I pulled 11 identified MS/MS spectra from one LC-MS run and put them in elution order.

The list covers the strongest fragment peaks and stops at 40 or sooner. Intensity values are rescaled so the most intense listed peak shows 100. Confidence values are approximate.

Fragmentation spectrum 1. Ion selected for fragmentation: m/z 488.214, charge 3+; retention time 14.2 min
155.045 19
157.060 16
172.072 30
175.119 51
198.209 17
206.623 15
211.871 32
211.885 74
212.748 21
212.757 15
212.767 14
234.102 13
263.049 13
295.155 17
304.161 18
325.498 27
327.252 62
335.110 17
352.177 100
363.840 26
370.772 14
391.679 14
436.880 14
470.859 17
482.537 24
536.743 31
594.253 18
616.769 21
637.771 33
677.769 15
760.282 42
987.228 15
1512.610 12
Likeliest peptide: GNSDDRDNERER
Match confidence: 90%
Competing matches: none close
Peak annotations:
ion	m/z
b2-NH3	155.045
b2	172.072
y1	175.119
y4++	295.155
y2	304.161
y5++	352.177
p-NH3+++	482.537
y8-NH3++	536.743
y9-NH3++	594.253
y10-NH3++	637.771
b7	760.282

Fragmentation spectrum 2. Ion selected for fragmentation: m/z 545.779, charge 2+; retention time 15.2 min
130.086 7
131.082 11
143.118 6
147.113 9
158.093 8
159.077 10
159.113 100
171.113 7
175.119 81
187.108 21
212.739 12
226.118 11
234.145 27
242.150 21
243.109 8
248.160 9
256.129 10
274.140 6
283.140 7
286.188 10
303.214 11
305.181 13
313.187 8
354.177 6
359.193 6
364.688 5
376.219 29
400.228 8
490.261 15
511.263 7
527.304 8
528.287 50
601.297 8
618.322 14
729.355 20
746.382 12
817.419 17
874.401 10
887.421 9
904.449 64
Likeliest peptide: SVSAQQNQTK
Match confidence: 99%
Competing matches: none close
Peak annotations:
ion	m/z
y1-NH3	130.086
int SA-CO	131.082
y1	147.113
int SA	159.077
a2	159.113
b2	187.108
int QN	243.109
y2	248.160
b3-H2O	256.129
b3	274.140
y3-NH3	359.193
y6-H2O++	364.688
y3	376.219
y4	490.261
b6	601.297
y5	618.322
y6-NH3	729.355
y6	746.382
y7	817.419
y8-NH3	887.421
y8	904.449

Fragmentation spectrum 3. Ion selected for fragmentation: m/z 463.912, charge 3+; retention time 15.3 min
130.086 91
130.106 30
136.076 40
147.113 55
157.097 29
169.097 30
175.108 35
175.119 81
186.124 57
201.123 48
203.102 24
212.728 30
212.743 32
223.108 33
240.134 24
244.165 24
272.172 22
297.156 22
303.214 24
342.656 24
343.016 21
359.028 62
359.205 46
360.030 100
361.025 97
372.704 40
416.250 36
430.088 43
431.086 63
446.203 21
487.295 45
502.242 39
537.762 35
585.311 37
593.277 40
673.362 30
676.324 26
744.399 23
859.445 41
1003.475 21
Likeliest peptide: TTEAKKEDAPATK
Match confidence: 90%
Competing matches: none close
Peak annotations:
ion	m/z
y1-NH3	130.086
y1	147.113
a2	175.108
b2	203.102
int APA	240.134
y4	416.250
y11-H2O++	585.311
y8	859.445

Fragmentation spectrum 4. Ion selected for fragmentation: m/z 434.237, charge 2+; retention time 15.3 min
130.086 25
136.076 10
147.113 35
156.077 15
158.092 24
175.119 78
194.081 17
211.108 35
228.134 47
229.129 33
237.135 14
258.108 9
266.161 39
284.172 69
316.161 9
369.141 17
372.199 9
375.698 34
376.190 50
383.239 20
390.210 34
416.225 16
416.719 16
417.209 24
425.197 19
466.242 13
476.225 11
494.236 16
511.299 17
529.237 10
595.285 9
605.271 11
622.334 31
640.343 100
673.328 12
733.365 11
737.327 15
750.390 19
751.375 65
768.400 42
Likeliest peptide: VQEQVHK
Match confidence: 99%
Competing matches: none close
Peak annotations:
ion	m/z
y1-NH3	130.086
y1	147.113
b2-NH3	211.108
b2	228.134
int VH	237.135
int QE	258.108
y2-H2O	266.161
y2	284.172
y6-H2O++	375.698
y6-NH3++	376.190
y3	383.239
int EQVH	494.236
y4	511.299
y5-H2O	622.334
y5	640.343
y6-H2O	750.390
y6-NH3	751.375
y6	768.400

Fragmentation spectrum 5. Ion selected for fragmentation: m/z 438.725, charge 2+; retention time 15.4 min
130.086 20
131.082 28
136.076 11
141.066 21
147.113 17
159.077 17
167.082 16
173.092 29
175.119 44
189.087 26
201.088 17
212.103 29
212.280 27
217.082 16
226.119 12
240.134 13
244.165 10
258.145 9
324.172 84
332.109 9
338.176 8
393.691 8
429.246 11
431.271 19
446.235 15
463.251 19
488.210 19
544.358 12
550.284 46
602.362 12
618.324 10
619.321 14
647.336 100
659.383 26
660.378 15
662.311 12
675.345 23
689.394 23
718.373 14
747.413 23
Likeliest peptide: ASAPSTNTK
Match confidence: 99%
Competing matches: none close
Peak annotations:
ion	m/z
y1-NH3	130.086
a2	131.082
b2-H2O	141.066
y1	147.113
b2	159.077
int ST	189.087
b3-H2O	212.103
y6++	324.172
y4	463.251
y5	550.284
y6	647.336
y7	718.373

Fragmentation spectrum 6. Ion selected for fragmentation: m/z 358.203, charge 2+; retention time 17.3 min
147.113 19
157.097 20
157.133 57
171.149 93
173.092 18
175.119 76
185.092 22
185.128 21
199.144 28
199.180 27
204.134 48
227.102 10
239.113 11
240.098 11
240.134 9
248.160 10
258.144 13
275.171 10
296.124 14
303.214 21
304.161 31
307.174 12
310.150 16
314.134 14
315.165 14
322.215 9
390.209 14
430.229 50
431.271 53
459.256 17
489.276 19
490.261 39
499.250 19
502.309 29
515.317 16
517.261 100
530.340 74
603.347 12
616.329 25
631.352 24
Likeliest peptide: VVSPEGK
Match confidence: 99%
Competing matches: none close
Peak annotations:
ion	m/z
y1	147.113
a2	171.149
b2	199.144
y2	204.134
int SPE-H2O	296.124
int SPE	314.134
y3-H2O	315.165
y4	430.229
y5-H2O	499.250
y5	517.261
y6	616.329

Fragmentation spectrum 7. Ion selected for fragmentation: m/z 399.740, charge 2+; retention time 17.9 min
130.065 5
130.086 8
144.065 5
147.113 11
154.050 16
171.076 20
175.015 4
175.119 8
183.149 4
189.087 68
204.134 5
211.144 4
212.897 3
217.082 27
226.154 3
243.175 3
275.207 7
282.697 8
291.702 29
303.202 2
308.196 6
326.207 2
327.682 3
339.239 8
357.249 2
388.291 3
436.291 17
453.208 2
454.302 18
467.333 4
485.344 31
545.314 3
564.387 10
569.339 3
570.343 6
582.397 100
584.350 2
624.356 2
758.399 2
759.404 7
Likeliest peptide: SEPPLKK
Match confidence: 99%
Competing matches: none close
Peak annotations:
ion	m/z
y1-NH3	130.086
y1	147.113
int PL-CO	183.149
a2	189.087
int PL	211.144
b2	217.082
y4++	243.175
y2	275.207
y5++	291.702
int PPL	308.196
int PLK	339.239
y3	388.291
int PPLK	436.291
y4-H2O	467.333
y4	485.344
y5	582.397

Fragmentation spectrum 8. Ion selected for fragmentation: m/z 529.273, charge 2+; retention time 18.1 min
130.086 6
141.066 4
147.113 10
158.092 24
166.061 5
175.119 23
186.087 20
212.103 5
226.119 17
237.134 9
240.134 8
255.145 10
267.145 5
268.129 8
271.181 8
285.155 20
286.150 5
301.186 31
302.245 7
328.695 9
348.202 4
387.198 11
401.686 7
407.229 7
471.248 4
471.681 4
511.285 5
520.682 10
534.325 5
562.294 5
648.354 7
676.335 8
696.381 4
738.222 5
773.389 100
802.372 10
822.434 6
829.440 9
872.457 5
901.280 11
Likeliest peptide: NAVPNSTQAR
Match confidence: 99%
Competing matches: none close
Peak annotations:
ion	m/z
a2	158.092
y1	175.119
b2	186.087
int PN	212.103
b3-H2O	267.145
b3-NH3	268.129
b3	285.155
y7++	387.198
y5	562.294
y6	676.335
y7	773.389
y8	872.457

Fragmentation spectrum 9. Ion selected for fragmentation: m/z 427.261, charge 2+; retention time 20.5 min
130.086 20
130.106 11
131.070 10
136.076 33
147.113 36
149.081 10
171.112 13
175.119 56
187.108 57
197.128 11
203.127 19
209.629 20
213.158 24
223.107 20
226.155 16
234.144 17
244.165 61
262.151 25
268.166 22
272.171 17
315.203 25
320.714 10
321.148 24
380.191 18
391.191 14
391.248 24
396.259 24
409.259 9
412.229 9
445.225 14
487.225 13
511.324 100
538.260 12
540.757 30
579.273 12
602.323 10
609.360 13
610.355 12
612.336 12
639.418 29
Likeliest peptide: DVKPVAPK
Match confidence: 99%
Competing matches: none close
Peak annotations:
ion	m/z
y1-NH3	130.086
y1	147.113
a2	187.108
y2-H2O	226.155
y2	244.165
int PVA	268.166
y3	315.203
y4-H2O	396.259
y5	511.324
b6	610.355
y6	639.418

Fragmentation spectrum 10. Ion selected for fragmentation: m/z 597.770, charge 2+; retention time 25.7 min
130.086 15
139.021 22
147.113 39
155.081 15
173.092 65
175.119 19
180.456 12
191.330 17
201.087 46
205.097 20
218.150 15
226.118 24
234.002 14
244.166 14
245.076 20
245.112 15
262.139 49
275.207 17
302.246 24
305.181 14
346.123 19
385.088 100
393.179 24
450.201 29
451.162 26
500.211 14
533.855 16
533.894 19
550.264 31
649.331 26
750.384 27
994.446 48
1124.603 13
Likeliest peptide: AEDETVNMSAK
Match confidence: 99%
Competing matches: none close
Peak annotations:
ion	m/z
y1-NH3	130.086
y1	147.113
a2	173.092
b2	201.087
y2	218.150
y3	305.181
int DET	346.123
y5	550.264
y6	649.331
y7	750.384
y9	994.446

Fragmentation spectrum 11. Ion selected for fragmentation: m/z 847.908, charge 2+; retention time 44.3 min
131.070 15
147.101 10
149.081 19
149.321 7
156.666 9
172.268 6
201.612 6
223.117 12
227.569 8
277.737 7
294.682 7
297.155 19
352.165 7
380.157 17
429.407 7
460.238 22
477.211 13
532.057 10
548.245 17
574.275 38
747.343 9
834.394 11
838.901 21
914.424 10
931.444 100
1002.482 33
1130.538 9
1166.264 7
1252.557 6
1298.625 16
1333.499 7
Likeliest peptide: QGPGGPAQAPPYPGMNR
Match confidence: 90%
Competing matches: none close
Peak annotations:
ion	m/z
int PAQ	297.155
b5-NH3	380.157
b6-NH3	477.211
b7-NH3	548.245
y5	574.275
b9-NH3	747.343
y7	834.394
p-H2O++	838.901
y8-NH3	914.424
y8	931.444
y9	1002.482
y10	1130.538
y12	1298.625

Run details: The material is from Mus musculus. Cells lysed in BioID buffer; biotinylated proteins captured on streptavidin Dynabeads, washed, on-bead trypsin digestion overnight; peptides in 3% acetonitrile/0.1% formic acid analysed by LC-MS/MS on a Q Exactive HF. Digestion of the proteins employed trypsin. The measurements were made on Q Exactive HF.